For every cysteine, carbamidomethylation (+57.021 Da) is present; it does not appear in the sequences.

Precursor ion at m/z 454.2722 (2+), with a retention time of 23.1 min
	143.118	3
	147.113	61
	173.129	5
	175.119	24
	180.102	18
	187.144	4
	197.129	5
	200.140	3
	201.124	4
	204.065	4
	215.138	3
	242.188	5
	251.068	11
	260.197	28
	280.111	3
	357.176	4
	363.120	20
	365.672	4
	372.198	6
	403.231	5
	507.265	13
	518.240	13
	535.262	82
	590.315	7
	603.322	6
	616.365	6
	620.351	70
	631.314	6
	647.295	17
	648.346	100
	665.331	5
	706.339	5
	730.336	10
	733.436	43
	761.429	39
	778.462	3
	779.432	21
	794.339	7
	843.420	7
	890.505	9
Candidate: RGASYILK (prob. 95%)
PTMs: none | Chemical formula: C41H70N12O11 | Precursor error: +1.3 ppm | Matched intensity: 68% | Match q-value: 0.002 | Protein's organism: Homo sapiens | Residues whose order the peaks leave open: R1-S4
Peak assignments:
y1	147.113
y2-H2O	242.188
y2	260.197
b4	372.198
a5	507.265
b5-NH3	518.240
b5	535.262
a6	620.351
b6-NH3	631.314
b6	648.346
a7	733.436
b7	761.429

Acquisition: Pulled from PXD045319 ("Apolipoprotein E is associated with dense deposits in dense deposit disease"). Sample species: Homo sapiens. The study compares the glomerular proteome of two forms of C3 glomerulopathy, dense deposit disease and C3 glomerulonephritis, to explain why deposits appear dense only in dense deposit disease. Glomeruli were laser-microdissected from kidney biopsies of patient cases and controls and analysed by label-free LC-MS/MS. Sample details: material: laser-microdissected glomeruli (FFPE kidney biopsy); clinical group: C3 glomerulonephritis. Digestion: trypsin.